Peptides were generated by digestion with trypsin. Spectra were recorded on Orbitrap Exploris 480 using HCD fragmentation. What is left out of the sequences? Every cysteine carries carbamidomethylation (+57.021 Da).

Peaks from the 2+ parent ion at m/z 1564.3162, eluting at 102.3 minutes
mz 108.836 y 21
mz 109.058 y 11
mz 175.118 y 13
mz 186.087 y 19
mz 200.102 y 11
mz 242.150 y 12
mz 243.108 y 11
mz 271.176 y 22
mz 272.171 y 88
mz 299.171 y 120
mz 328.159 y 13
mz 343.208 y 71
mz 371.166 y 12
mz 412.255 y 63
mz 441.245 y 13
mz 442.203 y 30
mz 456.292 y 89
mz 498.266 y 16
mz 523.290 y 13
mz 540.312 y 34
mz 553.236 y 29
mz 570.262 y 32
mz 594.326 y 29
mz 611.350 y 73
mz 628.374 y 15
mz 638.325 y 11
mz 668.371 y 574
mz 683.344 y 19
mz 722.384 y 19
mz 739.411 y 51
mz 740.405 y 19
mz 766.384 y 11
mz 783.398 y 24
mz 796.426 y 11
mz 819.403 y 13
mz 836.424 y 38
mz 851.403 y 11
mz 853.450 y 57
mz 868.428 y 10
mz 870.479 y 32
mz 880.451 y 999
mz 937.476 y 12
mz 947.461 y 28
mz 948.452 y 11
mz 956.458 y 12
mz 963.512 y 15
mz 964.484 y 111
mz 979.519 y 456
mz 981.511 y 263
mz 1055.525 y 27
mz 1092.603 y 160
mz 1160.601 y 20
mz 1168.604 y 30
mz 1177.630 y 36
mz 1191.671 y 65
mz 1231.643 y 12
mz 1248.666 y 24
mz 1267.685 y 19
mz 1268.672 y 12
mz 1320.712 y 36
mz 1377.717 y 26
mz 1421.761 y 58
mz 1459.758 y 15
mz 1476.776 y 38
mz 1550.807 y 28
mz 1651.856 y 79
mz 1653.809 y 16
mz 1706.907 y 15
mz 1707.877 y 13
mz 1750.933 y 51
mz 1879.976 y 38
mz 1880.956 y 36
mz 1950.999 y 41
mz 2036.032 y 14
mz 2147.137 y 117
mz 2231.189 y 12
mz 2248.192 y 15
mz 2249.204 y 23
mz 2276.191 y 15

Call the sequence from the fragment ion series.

The uncharged mass of the precursor at m/z 1564.3162 (2+) is 3126.618 Da.

y ladder, read from the C-terminal end, beginning with water plus a proton (19.018):
y1 175.118: +156.100 = R
y2 272.171: +97.053 = P
y3 343.208: +71.037 = A
y4 456.292: +113.084 = L/I
y6 668.371: +212.079 = a mass that would fit D + P
y7 783.398: +115.027 = D
y8 880.451: +97.053 = P
y9 979.519: +99.068 = V
y10 1092.603: +113.084 = L/I
y11 1191.671: +99.068 = V
y12 1320.712: +129.041 = E
y13 1421.761: +101.049 = T
y14 1550.807: +129.046 = E
y15 1651.856: +101.049 = T
y16 1750.933: +99.077 = V
y17 1879.976: +129.043 = E
y18 1950.999: +71.023 = A
y20 2147.137: +196.138 = a mass that would fit P + V
Taking the last y ion from MH+ leaves 980.49 = a stretch that the mass alone does not identify

In the b series, reading runs from the N-terminus and begins at a proton (1.007):
b2 186.087: +185.080 = a mass that would fit A + N, or G + Q
b3 299.171: +113.084 = L/I
b4 412.255: +113.084 = L/I
b5 540.312: +128.057 = Q
b6 611.350: +71.038 = A
b7 739.411: +128.061 = Q
b8 853.450: +114.039 = N
b9 981.511: +128.061 = Q
b11 1177.630: +196.119 = a mass that would fit P + V
b12 1248.666: +71.036 = A
b13 1377.717: +129.051 = E
b14 1476.776: +99.059 = V
b 2036.032: +559.256 = a stretch that the mass alone does not identify
b 2248.192: +212.160 = a mass that would fit L/I + V

That gives (185.080 Da)LLQAQNQ(196.119 Da)AEVTETEVLVPD(212.079 Da)LAPR; these steps do not settle the rest. L stands for leucine or isoleucine, which have the same mass.

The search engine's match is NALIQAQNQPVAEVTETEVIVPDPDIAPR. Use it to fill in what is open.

185.080 Da is NA, whose residues add up to 185.080.
196.119 Da is PV, whose residues add up to 196.121.
212.079 Da is PD, whose residues add up to 212.080.
The peptide's calculated mass is 3126.620 Da.

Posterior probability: 0.99
Explained peaks:
ion	m/z
y1+	175.118
y2+	272.171
y3+	343.208
y4+	456.292
y6+	668.371
y7+	783.398
y8+	880.451
y9+	979.519
y10+	1092.603
y11+	1191.671
y12+	1320.712
y13+	1421.761
y14+	1550.807
y15+	1651.856
y16+	1750.933
y17+	1879.976
y18+	1950.999
y20+	2147.137
b2+	186.087
b3+	299.171
b4+	412.255
b5+	540.312
b6+	611.350
b7+	739.411
b8+	853.450
b9+	981.511
b11+	1177.630
b12+	1248.666
b13+	1377.717
b14+	1476.776
b19+	2036.032
b21+	2248.192
b5-NH3+	523.290
b6-NH3+	594.326
b7-NH3+	722.384
b8-NH3+	836.424
b9-NH3+	964.484
b11-NH3+	1160.601
b12-NH3+	1231.643
b14-NH3+	1459.758
a3+	271.176
internal QA	200.102
internal IQ	242.150
internal QN	243.108
internal QAQ	328.159
internal QNQ	371.166
internal IQAQ	441.245
internal QAQN	442.203
b21+ 13C	2249.204